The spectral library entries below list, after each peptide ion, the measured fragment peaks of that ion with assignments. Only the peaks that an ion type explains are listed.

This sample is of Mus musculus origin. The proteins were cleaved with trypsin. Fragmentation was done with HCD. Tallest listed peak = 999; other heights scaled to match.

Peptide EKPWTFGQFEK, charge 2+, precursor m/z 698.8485
<pre>
101.072 56 (imm Q)
120.081 256 (imm F)
129.102 999 (y1-H2O)
130.086 154 (y1-NH3)
147.113 154 (y1)
159.092 34 (imm W)
240.134 243 (b2-H2O)
258.145 40 (b2)
333.155 38 (int(FGQ))
385.187 44 (int(PWT))
423.224 53 (y3)
570.277 51 (y9(2+))
608.305 70 (y5)
717.335 35 (int(PWTFGQ))
755.371 67 (y6)
856.421 292 (y7)
1042.493 165 (y8)
1139.548 128 (y9)
</pre>
Certainty: 0.99

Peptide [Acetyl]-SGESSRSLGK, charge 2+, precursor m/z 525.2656
<pre>
102.055 700 (a1)
129.102 700 (y1-H2O)
130.050 283 (b1)
130.086 465 (y1-NH3)
147.113 438 (y1)
159.076 220 (a2)
169.061 404 (b2-H2O)
186.124 190 (y2-H2O)
187.071 692 (b2)
187.108 50 (y2-NH3)
204.134 706 (y2)
316.115 84 (b3)
317.218 54 (y3)
331.172 52 (int(SSR))
367.711 179 (y7(2+))
404.250 110 (y4)
423.226 106 (y8-H2O(2+))
432.231 36 (y8(2+))
451.737 139 (y9-H2O(2+))
460.743 448 (y9(2+))
516.258 146 (prec-H2O(2+))
560.349 32 (y5)
630.358 31 (y6-NH3)
646.279 94 (b6)
647.383 303 (y6)
705.316 92 (a7)
715.300 32 (b7-H2O)
716.405 120 (y7-H2O)
717.396 45 (y7-NH3)
733.310 220 (b7)
734.415 999 (y7)
818.398 338 (a8)
845.443 40 (y8-H2O)
846.394 165 (b8)
863.460 175 (y8)
875.422 55 (a9)
885.404 39 (b9-H2O)
902.470 40 (y9-H2O)
903.416 193 (b9)
920.481 454 (y9)
</pre>
Certainty: 0.99

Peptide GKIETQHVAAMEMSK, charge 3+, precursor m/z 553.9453
<pre>
101.071 25 (imm Q)
102.055 45 (imm E)
104.053 97 (imm M)
110.072 362 (imm H)
129.102 999 (y1-H2O)
130.086 106 (y1-NH3)
141.102 63 (b3-H2O(2+))
143.118 22 (int(VA-CO))
147.113 162 (y1)
169.097 67 (b2-NH3)
171.113 27 (int(VA))
186.124 264 (b2)
209.140 41 (int(HV-CO))
215.139 55 (int(IE-CO))
216.134 55 (y2-H2O)
230.114 20 (int(TQ))
234.145 212 (y2)
237.135 46 (int(HV))
243.134 58 (int(IE))
261.090 56 (int(ME))
281.197 62 (b3-H2O)
299.208 56 (b3)
332.127 34 (int(AME))
365.185 111 (y3)
367.173 33 (int(TQH))
397.711 53 (b7(2+))
403.165 49 (int(AAME))
476.217 26 (y4-H2O)
482.766 21 (b9(2+))
494.229 35 (y4)
496.215 26 (int(ETQH))
502.239 55 (y9(2+))
616.791 21 (y11(2+))
625.269 60 (y5)
657.357 39 (b6)
672.306 22 (y12-H2O(2+))
681.315 23 (y12(2+))
696.305 75 (y6)
737.856 23 (y13(2+))
767.343 226 (y7)
794.415 52 (b7)
866.411 88 (y8)
1003.472 55 (y9)
</pre>
Certainty: 0.99

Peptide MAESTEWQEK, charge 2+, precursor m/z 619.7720
<pre>
101.071 73 (imm Q)
102.055 210 (imm E)
104.053 607 (imm M)
129.102 579 (y1-H2O)
130.086 180 (y1-NH3)
147.113 463 (y1)
159.092 166 (imm W)
173.092 84 (int(AE-CO))
175.090 999 (a2)
201.087 69 (int(AE))
203.085 483 (b2)
213.088 59 (int(TE-H2O))
231.097 50 (int(TE))
258.145 78 (y2-H2O)
276.156 191 (y2)
300.119 84 (int(EST-H2O))
315.145 74 (int(WQ))
318.129 46 (int(EST))
332.128 135 (b3)
386.204 185 (y3-H2O)
387.187 276 (y3-NH3)
404.214 88 (y3)
590.294 318 (y4)
701.324 50 (y5-H2O)
719.334 49 (y5)
820.385 78 (y6)
907.423 366 (y7)
1036.453 204 (y8)
1107.489 245 (y9)
</pre>
Certainty: 0.99